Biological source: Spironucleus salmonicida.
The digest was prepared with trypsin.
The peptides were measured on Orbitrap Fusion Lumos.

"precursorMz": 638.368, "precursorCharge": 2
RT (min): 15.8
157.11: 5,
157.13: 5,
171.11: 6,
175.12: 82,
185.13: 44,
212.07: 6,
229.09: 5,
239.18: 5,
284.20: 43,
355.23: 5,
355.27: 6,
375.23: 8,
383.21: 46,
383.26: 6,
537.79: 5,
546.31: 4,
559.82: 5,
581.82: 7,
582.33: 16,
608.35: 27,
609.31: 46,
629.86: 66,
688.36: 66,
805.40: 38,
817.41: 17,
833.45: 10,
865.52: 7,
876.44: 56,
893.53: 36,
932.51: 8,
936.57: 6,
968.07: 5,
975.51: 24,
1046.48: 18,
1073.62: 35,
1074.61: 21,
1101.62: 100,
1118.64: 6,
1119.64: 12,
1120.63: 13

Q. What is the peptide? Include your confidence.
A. IAVVAGRPEAHR
Confidence in the match: 99%

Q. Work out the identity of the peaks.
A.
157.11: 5 y(1)-H2O,
157.13: 5 a(2),
171.11: 6 int AV,
175.12: 82 y(1),
185.13: 44 b(2),
212.07: 6 n/a,
229.09: 5 n/a,
239.18: 5 n/a,
284.20: 43 b(3),
355.23: 5 n/a,
355.27: 6 a(4),
375.23: 8 n/a,
383.21: 46 y(3),
383.26: 6 b(4),
537.79: 5 y(10)-NH3 2+,
546.31: 4 y(10) 2+,
559.82: 5 n/a,
581.82: 7 y(11) 2+,
582.33: 16 n/a,
608.35: 27 n/a,
609.31: 46 y(5),
629.86: 66 parent-NH3 2+,
688.36: 66 n/a,
805.40: 38 y(7)-NH3,
817.41: 17 n/a,
833.45: 10 n/a,
865.52: 7 a(9),
876.44: 56 y(8)-NH3,
893.53: 36 b(9),
932.51: 8 n/a,
936.57: 6 n/a,
968.07: 5 n/a,
975.51: 24 y(9)-NH3,
1046.48: 18 n/a,
1073.62: 35 a(11),
1074.61: 21 n/a,
1101.62: 100 b(11),
1118.64: 6 n/a,
1119.64: 12 n/a,
1120.63: 13 n/a
Further peaks fit a co-eluting peptide: NNDNEPTDSIR/2 at m/z 637.78, with b(2) 229.09, y(3) 375.23, y(6) 688.36, y(7) 817.41, y(9) 1046.48